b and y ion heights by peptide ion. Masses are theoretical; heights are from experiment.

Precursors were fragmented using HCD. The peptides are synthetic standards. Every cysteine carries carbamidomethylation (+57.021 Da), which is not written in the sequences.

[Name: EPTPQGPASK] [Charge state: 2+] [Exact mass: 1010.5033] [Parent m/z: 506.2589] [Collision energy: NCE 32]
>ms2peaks
1. 147.113 = 787 y1
2. 234.145 = 1414 y2
3. 305.182 = 352 y3
4. 342.687 = 10000 y7^2
5. 393.211 = 1174 y8^2
6. 402.235 = 1356 y4
7. 441.738 = 439 y9^2
8. 459.256 = 5366 y5
9. 587.315 = 1294 y6
10. 684.367 = 7310 y7
11. 785.415 = 1592 y8

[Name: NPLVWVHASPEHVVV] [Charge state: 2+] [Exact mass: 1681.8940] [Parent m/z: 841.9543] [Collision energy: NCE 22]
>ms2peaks
1. 118.086 = 263 y1
2. 212.103 = 370 b2
3. 325.187 = 847 b3
4. 424.255 = 1475 b4
5. 453.282 = 521 y4
6. 610.335 = 416 b5
7. 630.330 = 332 y11^2
8. 679.377 = 1333 y6
9. 684.346 = 3936 b12^2
10. 709.403 = 857 b6
11. 733.881 = 9214 b13^2
12. 736.406 = 571 y13^2
13. 766.409 = 712 y7
14. 783.415 = 10000 b14^2
15. 784.933 = 591 y14^2
16. 846.462 = 372 b7
17. 917.499 = 735 b8
18. 974.505 = 864 y9
19. 1004.531 = 1387 b9
20. 1073.574 = 643 y10
21. 1230.627 = 344 b11
22. 1259.653 = 1083 y11

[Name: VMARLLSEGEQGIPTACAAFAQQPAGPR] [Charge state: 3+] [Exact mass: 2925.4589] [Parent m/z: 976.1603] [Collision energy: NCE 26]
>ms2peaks
1. 175.119 = 1146 y1
2. 272.172 = 1329 y2
3. 329.193 = 1394 y3
4. 497.283 = 7251 y5
5. 625.342 = 3193 y6
6. 636.324 = 5903 b12^2
7. 684.423 = 1907 b6
8. 692.866 = 1086 b13^2
9. 753.400 = 4663 y7
10. 771.878 = 9644 y15^2
11. 824.437 = 5063 y8
12. 900.497 = 1072 b8
13. 1042.543 = 3406 y10
14. 1086.561 = 1959 b10
15. 1087.540 = 1768 b21^2
16. 1113.580 = 2605 y11
17. 1214.620 = 1044 b11
18. 1271.641 = 4126 b12
19. 1273.611 = 4241 y12
20. 1344.648 = 2279 y13
21. 1384.725 = 10000 b13
22. 1542.748 = 7617 y15

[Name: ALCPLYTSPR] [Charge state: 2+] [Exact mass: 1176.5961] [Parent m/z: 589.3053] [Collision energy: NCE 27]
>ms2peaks
1. 175.119 = 33 y1
2. 185.128 = 799 b2
3. 272.172 = 161 y2
4. 345.159 = 2505 b3
5. 359.204 = 332 y3
6. 368.703 = 29 y6^2
7. 417.229 = 1223 y7^2
8. 442.212 = 26 b4
9. 460.251 = 843 y4
10. 497.245 = 5649 y8^2
11. 553.787 = 28 y9^2
12. 555.296 = 95 b5
13. 623.315 = 1244 y5
14. 718.359 = 64 b6
15. 736.399 = 470 y6
16. 819.407 = 30 b7
17. 833.452 = 10000 y7
18. 993.482 = 1606 y8

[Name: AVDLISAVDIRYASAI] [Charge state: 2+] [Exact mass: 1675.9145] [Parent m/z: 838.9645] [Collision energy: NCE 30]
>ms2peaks
1. 132.102 = 623 y1
2. 171.113 = 1486 b2
3. 203.139 = 732 y2
4. 286.140 = 9102 b3
5. 290.171 = 404 y3
6. 399.224 = 6274 b4
7. 512.308 = 1203 b5
8. 599.340 = 584 b6
9. 670.377 = 449 b7
10. 680.373 = 1205 y6
11. 793.457 = 4368 y7
12. 908.484 = 2822 y8
13. 1007.552 = 2810 y9
14. 1078.589 = 2595 y10
15. 1153.658 = 417 b11
16. 1165.621 = 10000 y11
17. 1278.705 = 2471 y12
18. 1387.758 = 619 b13
19. 1474.790 = 512 b14
20. 1506.816 = 362 y14

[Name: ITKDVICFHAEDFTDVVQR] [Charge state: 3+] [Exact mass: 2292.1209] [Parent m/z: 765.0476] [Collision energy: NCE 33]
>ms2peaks
1. 175.119 = 10000 y1
2. 215.139 = 3215 b2
3. 303.178 = 753 y2
4. 402.246 = 1004 y3
5. 501.314 = 3748 y4
6. 616.341 = 1058 y5
7. 658.815 = 2671 y11^2
8. 717.389 = 1505 y6
9. 812.365 = 4219 y13^2
10. 864.457 = 4397 y7
11. 868.907 = 2688 y14^2
12. 918.441 = 4214 y15^2
13. 975.954 = 7412 y16^2
14. 979.484 = 3408 y8
15. 1040.002 = 3235 y17^2
16. 1090.526 = 3472 y18^2
17. 1108.527 = 3259 y9
18. 1179.564 = 6162 y10
19. 1316.623 = 2705 y11